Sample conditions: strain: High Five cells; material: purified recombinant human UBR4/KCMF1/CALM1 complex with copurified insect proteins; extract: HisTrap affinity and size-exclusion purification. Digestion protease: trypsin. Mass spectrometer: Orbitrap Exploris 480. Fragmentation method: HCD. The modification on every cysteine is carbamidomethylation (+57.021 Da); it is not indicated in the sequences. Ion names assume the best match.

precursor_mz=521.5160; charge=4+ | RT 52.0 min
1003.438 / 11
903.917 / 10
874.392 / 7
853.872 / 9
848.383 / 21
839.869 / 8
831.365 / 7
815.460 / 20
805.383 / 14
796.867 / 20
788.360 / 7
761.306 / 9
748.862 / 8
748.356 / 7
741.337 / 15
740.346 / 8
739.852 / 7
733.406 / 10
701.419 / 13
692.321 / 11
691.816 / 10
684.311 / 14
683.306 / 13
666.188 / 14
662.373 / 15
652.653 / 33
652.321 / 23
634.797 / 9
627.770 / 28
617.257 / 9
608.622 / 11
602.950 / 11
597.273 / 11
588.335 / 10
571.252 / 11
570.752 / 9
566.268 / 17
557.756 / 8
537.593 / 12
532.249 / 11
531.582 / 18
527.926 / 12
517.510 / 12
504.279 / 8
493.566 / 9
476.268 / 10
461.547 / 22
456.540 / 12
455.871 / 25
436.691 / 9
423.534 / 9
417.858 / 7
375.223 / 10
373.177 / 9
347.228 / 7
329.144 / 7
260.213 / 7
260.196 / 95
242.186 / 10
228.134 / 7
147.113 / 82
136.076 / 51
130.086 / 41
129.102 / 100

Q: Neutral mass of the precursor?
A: 2082.035 Da, found by subtracting 1.00728 from the m/z and multiplying the difference by 4.

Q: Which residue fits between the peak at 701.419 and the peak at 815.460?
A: Observed difference: 114.041. Matching residue: asparagine (N). Residue mass: 114.043.

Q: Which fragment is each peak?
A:
  129.102 y1-H2O
  130.086 y1-NH3
  147.113 y1
  228.134 int NL
  242.186 y2-H2O
  260.196 y2
  329.144 int NVD
  373.177 b6++
  375.223 y3
  423.534 b11+++
  436.691 b8-NH3++
  461.547 b12+++
  557.756 b10-NH3++
  566.268 b10++
  588.335 y5
  608.622 b16+++
  634.797 b11++
  652.321 y17+++
  652.653 y17+++ isotope
  683.306 b12-NH3++
  691.816 b12++
  692.321 b12++ isotope
  701.419 y6
  739.852 b13-NH3++
  748.356 b13++
  748.862 b13++ isotope
  796.867 b14-NH3++
  805.383 b14++
  815.460 y7
  903.917 b16-NH3++

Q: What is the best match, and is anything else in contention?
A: KTDREDGSLEHNLNVDLK
Confidence in the match: 99%
Close rivals: none

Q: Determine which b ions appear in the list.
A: b6, b10, b11, b12, b13, b14 and b16.

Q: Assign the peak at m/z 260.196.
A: mz=260.196; ion=y2; description=the last 2 residues (LK), charge 1+